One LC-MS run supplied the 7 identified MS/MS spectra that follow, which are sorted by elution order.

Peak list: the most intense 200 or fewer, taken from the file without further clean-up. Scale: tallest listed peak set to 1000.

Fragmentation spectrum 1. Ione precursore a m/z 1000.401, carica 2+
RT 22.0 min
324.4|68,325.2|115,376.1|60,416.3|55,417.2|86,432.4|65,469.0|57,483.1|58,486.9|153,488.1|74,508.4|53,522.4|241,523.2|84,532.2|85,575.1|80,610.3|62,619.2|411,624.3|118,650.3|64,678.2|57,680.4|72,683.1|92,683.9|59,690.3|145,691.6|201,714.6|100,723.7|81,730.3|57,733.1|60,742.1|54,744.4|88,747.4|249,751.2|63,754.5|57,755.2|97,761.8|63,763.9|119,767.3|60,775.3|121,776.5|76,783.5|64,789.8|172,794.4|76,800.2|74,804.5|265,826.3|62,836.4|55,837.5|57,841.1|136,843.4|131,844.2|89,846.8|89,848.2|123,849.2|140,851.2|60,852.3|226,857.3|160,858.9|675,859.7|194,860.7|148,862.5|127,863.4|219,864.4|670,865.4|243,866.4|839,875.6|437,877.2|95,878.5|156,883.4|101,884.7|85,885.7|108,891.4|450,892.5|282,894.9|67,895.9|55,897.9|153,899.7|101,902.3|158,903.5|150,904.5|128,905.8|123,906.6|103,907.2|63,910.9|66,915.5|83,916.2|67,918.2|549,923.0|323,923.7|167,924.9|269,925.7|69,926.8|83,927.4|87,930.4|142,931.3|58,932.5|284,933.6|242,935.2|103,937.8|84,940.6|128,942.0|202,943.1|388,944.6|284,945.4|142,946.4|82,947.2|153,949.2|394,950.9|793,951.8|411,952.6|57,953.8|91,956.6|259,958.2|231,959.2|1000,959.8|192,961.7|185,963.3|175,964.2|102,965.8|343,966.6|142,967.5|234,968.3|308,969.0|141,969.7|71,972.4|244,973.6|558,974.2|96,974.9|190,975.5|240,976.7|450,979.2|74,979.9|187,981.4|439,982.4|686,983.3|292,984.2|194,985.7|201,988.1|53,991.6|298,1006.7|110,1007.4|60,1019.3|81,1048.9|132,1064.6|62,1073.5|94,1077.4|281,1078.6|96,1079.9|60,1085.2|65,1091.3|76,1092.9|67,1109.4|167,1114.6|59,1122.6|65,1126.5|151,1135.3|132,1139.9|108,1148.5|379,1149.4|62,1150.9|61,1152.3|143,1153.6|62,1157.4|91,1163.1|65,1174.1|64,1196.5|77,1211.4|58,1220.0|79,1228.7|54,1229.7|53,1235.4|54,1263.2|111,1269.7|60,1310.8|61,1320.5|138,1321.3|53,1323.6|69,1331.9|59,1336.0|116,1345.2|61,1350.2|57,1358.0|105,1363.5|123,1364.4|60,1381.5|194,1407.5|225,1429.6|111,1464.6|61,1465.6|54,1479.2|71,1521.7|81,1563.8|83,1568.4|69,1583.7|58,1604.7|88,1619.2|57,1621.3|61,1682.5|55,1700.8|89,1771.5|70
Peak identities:
417.2: y5
532.2: y6 +D
619.2: y7 +S
690.3: y8 +A
747.4: y9 +G
804.5: y10 +G
891.4: y11 +S
1077.4: y13 +AD
1148.5: y14 +A
1320.5: y16 +GD
1407.5: y17 +S
1464.6: y18 +G
1521.7: y19 +G
789.8: y20^2+ +G
875.6: y23^2+ +GGG
680.4: b9
852.3: b11 +GD
1109.4: b14 +AAD
1196.5: b15 +S
1381.5: b18 +GGA
1583.7: b20 +SD
730.3: y9-NH3
575.1: b8-H2O
1091.3: b14-H2O
1235.4: b16-H2O
1363.5: b18-H2O
991.6: p-H2O^2+
892.5: y11 iso1
1078.6: y13 iso1
1149.4: y14 iso1
1364.4: b18-H2O iso1
1465.6: y18 iso1
ID: SYGGGGGGSGDAADSGGASDGAGGR
How sure: 99%
Explained intensity: 18%
Measured neutral mass: 1998.787 Da

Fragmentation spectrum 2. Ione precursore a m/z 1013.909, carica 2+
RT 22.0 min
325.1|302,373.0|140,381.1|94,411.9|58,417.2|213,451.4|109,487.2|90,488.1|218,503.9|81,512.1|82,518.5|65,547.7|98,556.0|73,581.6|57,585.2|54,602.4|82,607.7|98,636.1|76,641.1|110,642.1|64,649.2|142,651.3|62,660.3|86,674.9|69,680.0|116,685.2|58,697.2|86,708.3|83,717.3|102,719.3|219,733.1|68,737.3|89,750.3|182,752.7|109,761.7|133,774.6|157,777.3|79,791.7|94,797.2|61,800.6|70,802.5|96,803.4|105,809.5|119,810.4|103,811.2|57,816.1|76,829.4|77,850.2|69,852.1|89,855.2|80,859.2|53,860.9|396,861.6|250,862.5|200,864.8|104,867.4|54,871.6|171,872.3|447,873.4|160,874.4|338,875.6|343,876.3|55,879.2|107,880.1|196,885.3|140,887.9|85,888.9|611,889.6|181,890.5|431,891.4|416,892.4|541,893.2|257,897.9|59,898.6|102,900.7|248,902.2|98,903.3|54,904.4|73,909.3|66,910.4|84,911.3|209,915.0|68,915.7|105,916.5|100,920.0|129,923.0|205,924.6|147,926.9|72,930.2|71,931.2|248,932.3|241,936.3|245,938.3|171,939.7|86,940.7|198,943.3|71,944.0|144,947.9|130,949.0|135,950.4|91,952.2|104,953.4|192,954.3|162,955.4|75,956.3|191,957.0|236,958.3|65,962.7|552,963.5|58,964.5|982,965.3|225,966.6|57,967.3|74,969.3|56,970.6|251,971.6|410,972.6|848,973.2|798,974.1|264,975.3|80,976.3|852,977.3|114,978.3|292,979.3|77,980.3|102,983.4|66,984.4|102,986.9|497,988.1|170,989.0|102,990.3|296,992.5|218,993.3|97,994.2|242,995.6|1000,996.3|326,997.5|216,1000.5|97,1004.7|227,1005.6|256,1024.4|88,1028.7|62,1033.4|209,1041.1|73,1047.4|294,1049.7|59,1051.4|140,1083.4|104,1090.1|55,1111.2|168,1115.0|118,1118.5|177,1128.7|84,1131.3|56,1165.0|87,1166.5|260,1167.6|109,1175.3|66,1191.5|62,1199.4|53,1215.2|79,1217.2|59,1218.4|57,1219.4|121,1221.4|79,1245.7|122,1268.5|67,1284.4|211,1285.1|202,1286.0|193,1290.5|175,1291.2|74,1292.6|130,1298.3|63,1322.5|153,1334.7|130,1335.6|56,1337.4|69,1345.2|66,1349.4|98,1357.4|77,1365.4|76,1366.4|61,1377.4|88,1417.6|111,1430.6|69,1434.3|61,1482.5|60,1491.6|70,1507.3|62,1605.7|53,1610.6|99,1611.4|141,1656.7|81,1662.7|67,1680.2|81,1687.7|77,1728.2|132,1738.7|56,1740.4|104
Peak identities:
417.2: y5
660.3: y8 +AGD
717.3: y9 +G
976.3: y12 +DSG
1047.4: y13 +A
1118.5: y14 +A
1290.5: y16 +GD
1377.4: y17 +S
1491.6: y19 +GG
1605.7: y21 +GG
1662.7: y22 +G
888.9: y24^2+ +GG
970.6: y25^2+ +Y
737.3: b10
909.3: b12 +GD
980.3: b13 +A
1051.4: b14 +A
1166.5: b15 +D
1610.6: b21
1738.7: b23 +GA
719.3: b10-H2O
1033.4: b14-H2O
977.3: y12 iso1
1167.6: b15 iso1
ID: SYGGGGGGGSGDAADSGGAGDGAGGR
How sure: 90%
Explained intensity: 14%
Measured neutral mass: 2025.803 Da

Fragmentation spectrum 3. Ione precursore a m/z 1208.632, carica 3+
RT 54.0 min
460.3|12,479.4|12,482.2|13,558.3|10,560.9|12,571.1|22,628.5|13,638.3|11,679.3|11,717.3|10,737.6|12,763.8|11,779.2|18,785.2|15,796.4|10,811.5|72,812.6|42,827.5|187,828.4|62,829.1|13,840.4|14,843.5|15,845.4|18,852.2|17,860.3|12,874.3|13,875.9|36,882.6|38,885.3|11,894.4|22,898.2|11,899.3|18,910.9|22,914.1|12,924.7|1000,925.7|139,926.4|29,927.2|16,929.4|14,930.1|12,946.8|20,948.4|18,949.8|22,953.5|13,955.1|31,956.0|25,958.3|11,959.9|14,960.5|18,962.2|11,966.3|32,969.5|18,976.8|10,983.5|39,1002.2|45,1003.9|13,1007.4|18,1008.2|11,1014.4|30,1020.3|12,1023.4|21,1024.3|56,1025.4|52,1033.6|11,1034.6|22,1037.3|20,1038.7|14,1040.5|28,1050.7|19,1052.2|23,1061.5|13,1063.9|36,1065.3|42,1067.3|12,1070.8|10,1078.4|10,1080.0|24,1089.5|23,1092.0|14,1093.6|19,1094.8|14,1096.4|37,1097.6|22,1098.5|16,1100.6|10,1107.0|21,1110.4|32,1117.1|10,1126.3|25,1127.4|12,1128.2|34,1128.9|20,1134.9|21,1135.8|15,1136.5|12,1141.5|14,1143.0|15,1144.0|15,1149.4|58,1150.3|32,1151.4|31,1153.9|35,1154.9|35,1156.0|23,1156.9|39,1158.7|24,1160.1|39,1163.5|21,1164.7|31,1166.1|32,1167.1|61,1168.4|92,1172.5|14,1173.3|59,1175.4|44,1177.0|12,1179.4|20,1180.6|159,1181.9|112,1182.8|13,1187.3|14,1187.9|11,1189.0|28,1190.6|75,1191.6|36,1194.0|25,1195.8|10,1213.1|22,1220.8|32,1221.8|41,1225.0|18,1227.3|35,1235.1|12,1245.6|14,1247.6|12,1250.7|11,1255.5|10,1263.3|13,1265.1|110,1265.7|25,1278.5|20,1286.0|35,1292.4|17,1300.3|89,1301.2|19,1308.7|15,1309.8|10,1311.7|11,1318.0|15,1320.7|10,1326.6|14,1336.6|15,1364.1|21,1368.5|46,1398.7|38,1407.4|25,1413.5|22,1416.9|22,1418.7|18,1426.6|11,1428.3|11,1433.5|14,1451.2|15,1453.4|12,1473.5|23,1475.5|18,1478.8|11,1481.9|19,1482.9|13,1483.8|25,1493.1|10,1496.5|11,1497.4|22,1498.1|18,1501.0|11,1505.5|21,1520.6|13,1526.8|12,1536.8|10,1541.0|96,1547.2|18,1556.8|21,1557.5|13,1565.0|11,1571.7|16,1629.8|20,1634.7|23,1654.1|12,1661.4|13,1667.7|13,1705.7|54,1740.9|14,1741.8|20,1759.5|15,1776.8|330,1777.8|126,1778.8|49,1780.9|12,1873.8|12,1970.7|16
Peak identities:
811.5: y9
882.6: y10 +A
1556.8: y18
827.5: y19^2+ +P
875.9: y20^2+ +P
924.7: y21^2+ +P
1180.6: y27^2+
1265.1: y29^2+ +PA
1300.3: y30^2+ +A
1541.0: y34^2+
1096.4: b11
1634.7: b17
1705.7: b18 +A
1776.8: b19 +A
1034.6: b22^2+ +PPP
1167.1: b25^2+ +PPA
812.6: y9 iso1
1777.8: b19 iso1
ID: ALSSGQPQQQAPAPSDAAAPPPPPAAPVAAAPAPVAAGTK
How sure: 90%
Explained intensity: 39%
Measured neutral mass: 3622.874 Da

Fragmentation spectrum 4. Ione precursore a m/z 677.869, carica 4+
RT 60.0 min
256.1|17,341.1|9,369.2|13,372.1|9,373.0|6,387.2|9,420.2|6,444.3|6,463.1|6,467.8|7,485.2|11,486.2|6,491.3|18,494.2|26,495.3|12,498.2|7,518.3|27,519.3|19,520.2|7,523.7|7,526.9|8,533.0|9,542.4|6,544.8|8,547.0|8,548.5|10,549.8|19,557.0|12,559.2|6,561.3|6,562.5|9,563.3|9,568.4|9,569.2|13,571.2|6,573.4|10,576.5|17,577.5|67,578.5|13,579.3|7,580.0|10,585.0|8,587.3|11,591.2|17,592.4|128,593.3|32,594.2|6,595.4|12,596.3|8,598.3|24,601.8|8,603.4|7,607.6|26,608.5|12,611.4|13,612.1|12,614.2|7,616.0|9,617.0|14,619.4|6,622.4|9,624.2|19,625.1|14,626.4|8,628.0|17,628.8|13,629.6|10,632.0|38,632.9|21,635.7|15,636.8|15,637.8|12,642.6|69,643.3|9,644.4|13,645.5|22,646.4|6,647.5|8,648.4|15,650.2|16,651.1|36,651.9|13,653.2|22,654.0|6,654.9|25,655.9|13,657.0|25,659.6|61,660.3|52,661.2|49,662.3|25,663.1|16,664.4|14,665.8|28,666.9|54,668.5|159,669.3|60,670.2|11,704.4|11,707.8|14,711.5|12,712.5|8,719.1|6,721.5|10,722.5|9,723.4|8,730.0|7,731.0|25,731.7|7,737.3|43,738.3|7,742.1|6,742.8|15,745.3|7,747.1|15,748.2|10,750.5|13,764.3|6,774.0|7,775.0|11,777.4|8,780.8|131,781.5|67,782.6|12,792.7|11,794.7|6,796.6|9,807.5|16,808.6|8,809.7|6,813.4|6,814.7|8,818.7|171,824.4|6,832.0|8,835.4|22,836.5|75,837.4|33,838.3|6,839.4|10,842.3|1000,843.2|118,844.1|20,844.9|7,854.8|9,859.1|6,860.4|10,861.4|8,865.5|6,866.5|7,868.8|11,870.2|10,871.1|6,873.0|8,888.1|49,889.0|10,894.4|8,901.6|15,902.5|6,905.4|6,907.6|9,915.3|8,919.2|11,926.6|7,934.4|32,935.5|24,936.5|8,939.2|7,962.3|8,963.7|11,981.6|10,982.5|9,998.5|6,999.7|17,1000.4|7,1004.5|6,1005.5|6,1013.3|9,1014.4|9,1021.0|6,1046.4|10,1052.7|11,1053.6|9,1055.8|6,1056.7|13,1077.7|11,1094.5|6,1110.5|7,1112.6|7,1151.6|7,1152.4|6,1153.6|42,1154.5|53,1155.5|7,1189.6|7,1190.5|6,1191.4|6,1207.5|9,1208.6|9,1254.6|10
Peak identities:
598.3: y5
888.1: y16^2+
592.4: y16^3+
780.8: y21^3+
818.7: y22^3+ +I
842.3: y23^3+ +A
934.4: b9
665.8: b13^2+
835.4: b16^2+ +DSH
935.5: b9 iso1
ID: AIAIMSHPIPNANDSHSIQIILPQK
How sure: 99%
Explained intensity: 36%
Measured neutral mass: 2707.447 Da

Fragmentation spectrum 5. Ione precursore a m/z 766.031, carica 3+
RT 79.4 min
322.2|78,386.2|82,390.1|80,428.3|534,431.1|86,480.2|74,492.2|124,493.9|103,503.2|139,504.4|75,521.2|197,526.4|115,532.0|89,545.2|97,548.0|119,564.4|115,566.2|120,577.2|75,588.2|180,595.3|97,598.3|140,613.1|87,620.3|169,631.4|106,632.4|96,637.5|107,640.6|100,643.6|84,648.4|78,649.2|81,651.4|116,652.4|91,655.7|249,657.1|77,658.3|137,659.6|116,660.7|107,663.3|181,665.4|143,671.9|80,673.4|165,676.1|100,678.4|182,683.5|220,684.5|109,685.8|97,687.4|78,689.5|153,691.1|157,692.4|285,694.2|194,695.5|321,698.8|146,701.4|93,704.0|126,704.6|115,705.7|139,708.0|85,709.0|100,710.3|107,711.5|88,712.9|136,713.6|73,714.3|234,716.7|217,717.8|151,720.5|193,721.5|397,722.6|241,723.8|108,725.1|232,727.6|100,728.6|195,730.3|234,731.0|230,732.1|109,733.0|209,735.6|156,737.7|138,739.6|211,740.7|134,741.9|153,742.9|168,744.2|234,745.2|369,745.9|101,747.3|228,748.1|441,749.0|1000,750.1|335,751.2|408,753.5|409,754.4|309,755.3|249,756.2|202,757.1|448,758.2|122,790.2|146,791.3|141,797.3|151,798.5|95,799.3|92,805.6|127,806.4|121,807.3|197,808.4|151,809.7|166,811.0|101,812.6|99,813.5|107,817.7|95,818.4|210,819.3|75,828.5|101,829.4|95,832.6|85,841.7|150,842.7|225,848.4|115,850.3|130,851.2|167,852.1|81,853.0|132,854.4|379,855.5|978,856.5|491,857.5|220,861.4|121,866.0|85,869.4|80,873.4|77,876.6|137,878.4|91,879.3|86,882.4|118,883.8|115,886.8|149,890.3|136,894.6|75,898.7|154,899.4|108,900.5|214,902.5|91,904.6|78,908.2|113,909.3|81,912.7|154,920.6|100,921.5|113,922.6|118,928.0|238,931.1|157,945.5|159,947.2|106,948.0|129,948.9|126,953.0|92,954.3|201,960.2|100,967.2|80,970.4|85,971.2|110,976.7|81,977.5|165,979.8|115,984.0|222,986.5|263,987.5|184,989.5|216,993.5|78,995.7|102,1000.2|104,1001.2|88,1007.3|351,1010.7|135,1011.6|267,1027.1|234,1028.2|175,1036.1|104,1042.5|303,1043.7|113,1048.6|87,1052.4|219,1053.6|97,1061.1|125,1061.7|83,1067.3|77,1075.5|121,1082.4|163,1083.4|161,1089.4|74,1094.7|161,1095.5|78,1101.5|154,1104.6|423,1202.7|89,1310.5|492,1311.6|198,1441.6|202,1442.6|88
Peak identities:
588.2: y5
687.4: y6 +V
855.5: y8 +PA
428.3: y8^2+
986.5: y9 +M
1101.5: y10 +D
866.0: y15^2+
1061.7: y18^2+ +DLY
566.2: b5
694.2: b6 +Q
854.4: b7 +C(cam)
1082.4: b9 +DL
1310.5: b11 +LD
1441.6: b12 +M
721.5: b12^2+
805.6: b14^2+ +PA
856.5: y8 iso1
987.5: y9 iso1
1311.6: b11 iso1
ID: SSDLYQC(cam)DLLDMPAVAQLEK
How sure: 90%
Explained intensity: 16%
Measured neutral mass: 2295.071 Da

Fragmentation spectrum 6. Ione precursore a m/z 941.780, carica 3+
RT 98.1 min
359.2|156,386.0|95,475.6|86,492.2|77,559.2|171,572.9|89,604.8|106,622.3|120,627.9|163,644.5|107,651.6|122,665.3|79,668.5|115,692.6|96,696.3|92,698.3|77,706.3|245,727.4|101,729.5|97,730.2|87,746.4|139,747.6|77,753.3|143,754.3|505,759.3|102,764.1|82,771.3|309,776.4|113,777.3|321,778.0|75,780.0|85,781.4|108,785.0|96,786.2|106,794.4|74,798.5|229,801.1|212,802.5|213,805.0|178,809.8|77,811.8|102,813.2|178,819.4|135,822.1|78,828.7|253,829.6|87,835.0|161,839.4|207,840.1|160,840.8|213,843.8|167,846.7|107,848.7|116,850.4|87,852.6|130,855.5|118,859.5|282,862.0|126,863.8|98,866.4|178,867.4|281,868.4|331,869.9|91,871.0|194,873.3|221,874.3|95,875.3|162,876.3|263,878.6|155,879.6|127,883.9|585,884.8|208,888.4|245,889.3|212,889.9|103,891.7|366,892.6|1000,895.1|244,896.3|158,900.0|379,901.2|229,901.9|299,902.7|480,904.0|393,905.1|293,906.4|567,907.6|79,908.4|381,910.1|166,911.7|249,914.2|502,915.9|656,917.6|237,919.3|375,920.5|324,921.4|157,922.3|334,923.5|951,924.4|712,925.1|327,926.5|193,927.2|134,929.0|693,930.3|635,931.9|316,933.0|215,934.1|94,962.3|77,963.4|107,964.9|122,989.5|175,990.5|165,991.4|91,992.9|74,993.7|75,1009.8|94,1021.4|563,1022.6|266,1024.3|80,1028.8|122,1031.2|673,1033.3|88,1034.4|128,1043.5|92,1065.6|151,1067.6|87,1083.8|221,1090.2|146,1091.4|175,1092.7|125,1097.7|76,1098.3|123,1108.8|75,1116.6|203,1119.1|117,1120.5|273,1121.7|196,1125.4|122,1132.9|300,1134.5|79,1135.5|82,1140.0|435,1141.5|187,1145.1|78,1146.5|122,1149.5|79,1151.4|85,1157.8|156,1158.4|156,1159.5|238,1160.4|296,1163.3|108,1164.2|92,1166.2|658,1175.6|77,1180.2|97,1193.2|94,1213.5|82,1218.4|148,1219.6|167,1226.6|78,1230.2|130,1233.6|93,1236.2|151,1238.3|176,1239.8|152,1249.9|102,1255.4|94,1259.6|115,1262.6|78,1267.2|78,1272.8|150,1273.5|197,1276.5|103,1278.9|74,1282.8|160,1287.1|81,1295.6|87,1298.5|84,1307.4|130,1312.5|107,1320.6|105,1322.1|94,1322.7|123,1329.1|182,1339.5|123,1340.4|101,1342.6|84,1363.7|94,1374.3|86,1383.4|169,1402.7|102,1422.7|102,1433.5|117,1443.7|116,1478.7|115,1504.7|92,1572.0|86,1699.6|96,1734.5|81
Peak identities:
359.2: y3 +VLK
559.2: y5 +AE
706.3: y6 +F
777.3: y7 +A
892.6: y8 +D
1021.4: y9 +E
1120.5: y10 +V
668.5: y12^2+ +TN
1422.7: y13 +S
776.4: y14^2+ +E
868.4: y16^2+ +AL
962.3: y18^2+ +TS
1092.7: y20^2+ +ME
1166.2: y21^2+ +F
771.3: b6
901.9: b16^2+
1132.9: b20^2+
753.3: b6-H2O
1159.5: b10 or b21-H2O^2+
1022.6: y9 iso1
1121.7: y10 iso1
ID: ESLYFMETSALESTNVEDAFAEVLK
How sure: 99%
Explained intensity: 16%
Measured neutral mass: 2822.318 Da

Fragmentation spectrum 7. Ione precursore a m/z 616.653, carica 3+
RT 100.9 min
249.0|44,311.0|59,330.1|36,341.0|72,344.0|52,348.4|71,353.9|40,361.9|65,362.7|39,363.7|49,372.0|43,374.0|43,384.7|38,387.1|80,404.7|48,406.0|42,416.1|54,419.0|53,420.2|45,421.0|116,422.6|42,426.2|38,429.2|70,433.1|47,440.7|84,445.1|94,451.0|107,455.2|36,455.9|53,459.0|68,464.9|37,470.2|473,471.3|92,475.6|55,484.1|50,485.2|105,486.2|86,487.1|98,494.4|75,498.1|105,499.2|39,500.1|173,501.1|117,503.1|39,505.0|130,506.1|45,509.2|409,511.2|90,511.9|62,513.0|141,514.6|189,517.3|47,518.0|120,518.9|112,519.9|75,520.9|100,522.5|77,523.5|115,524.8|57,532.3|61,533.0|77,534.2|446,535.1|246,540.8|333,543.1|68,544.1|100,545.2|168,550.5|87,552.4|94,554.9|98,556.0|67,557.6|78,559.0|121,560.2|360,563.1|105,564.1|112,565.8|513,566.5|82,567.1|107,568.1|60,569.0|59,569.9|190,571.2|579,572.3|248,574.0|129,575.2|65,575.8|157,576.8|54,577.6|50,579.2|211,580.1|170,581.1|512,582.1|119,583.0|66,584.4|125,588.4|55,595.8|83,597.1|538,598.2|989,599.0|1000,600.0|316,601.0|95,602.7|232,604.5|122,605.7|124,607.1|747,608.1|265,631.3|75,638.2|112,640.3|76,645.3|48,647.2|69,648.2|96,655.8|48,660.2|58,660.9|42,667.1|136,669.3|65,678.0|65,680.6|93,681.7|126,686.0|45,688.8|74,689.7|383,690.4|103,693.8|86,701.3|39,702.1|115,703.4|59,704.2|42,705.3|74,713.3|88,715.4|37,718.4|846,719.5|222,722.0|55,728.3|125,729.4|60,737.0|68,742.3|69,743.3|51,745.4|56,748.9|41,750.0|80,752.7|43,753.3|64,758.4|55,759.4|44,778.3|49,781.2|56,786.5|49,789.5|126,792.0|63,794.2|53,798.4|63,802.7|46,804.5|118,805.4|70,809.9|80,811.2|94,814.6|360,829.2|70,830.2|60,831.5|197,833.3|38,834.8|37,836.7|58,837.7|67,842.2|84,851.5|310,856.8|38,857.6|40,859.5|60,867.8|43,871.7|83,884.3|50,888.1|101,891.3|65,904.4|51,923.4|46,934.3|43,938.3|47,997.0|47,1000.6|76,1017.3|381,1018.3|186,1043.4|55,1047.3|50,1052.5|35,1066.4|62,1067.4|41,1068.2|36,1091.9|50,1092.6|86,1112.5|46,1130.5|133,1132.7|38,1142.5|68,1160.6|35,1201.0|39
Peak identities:
470.2: y4
571.2: y5 +T
718.4: y6 +F
831.5: y7 +L
574.0: y9^2+ +WE
445.1: b4
560.2: b5 +D
631.3: b6 +A
1017.3: b9 +AWE
509.2: b9^2+
565.8: b10^2+ +L
689.7: b12^2+ +FT
851.5: b15^2+ +PLL
471.3: y4 iso1
572.3: y5 iso1
719.5: y6 iso1
1018.3: b9 iso1
ID: SDELDAAWELFTPLLK
How sure: 99%
Explained intensity: 23%
Measured neutral mass: 1846.937 Da

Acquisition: Only two runs are present: one labelled as a control and one labelled 'PDSSalt', probably a salt treatment or a different sample type. Protease for the digest: trypsin. The data were collected using CID fragmentation. Fragment tolerance: 0.5 m/z.